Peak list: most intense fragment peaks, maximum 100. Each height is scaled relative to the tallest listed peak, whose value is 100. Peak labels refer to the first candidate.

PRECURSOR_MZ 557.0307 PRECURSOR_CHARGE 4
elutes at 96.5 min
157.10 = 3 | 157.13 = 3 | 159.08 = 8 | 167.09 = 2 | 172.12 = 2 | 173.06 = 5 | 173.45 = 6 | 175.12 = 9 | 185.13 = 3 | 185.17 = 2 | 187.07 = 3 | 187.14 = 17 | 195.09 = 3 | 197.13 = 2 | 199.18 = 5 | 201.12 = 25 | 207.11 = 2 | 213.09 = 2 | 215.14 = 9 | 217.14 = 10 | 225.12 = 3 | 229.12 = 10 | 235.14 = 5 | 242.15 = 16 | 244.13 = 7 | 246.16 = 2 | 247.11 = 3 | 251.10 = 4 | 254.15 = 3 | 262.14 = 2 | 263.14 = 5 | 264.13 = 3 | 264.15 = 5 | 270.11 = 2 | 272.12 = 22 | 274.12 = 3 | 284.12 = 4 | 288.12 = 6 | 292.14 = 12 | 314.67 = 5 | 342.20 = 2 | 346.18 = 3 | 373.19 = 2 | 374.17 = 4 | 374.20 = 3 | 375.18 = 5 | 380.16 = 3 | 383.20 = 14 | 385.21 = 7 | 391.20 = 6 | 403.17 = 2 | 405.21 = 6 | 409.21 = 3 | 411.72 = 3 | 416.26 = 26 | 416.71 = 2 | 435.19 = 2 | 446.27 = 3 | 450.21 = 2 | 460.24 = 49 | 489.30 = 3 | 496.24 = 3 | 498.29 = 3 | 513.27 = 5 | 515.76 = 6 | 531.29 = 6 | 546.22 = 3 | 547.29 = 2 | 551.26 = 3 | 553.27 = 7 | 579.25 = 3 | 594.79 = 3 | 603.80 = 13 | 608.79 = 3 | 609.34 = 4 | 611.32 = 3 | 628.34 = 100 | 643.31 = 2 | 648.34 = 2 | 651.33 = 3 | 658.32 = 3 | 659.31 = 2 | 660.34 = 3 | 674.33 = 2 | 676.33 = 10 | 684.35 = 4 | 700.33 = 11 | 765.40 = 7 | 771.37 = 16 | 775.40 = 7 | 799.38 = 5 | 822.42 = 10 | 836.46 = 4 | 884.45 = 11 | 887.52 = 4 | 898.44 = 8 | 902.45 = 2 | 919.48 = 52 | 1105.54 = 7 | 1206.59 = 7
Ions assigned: {"628.34": "y6", "919.48": "y9", "460.24": "y9^2", "416.26": "y4", "272.12": "b3", "187.14": "internal LT-CO", "242.15": "internal IQ", "383.20": "y7^2", "603.80": "y12^2", "292.14": "internal PGH", "822.42": "y8", "676.33": "b6", "215.14": "internal LT", "175.12": "y1", "159.08": "internal TG", "385.21": "b4", "1105.54": "y11", "775.40": "b7", "553.27": "y11^2", "1206.59": "y12", "765.40": "y7", "244.13": "a3", "515.76": "y10-H2O^2", "391.20": "internal QYV", "288.12": "internal TGE", "405.21": "internal IQY", "531.29": "y5", "263.14": "internal YV", "235.14": "internal YV-CO", "173.06": "b2", "513.27": "b5", "314.67": "y6^2", "284.12": "internal GEP", "496.24": "b5-NH3", "374.20": "y7-H2O^2", "660.34": "y13^2", "346.18": "internal MLT", "611.32": "y6-NH3", "594.79": "y12-H2O^2", "187.07": "internal GE", "195.09": "internal GH", "651.33": "y13-H2O^2", "658.32": "b6-H2O", "411.72": "y8^2", "157.10": "internal GV", "197.13": "internal LT-H2O", "246.16": "y2", "167.09": "internal GH-CO", "902.45": "y9-NH3", "648.34": "a6", "270.11": "internal TGE-H2O", "213.09": "internal PD", "659.31": "b6-NH3"}
Best hit: DGVIQYVMLTGEPGHPDAVAR
Match probability: 99%
Modified residues: none
Formula: C97H153N27O31S
Mass error: -0.4 ppm
Intensity explained: 71%
Backbone bonds with an ion: 17 of 20
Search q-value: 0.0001
Order not fixed by the main ion series: D1-G2, G11-E12, A18-V19

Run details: organism=Fusobacterium nucleatum subsp. nucleatum ATCC 23726. Sample details: strain: ATCC 23726; material: cells; genome: NZ_CP028109.1. Peptides were generated by digestion with trypsin. MS2 spectra: HCD, acquired on Orbitrap Fusion.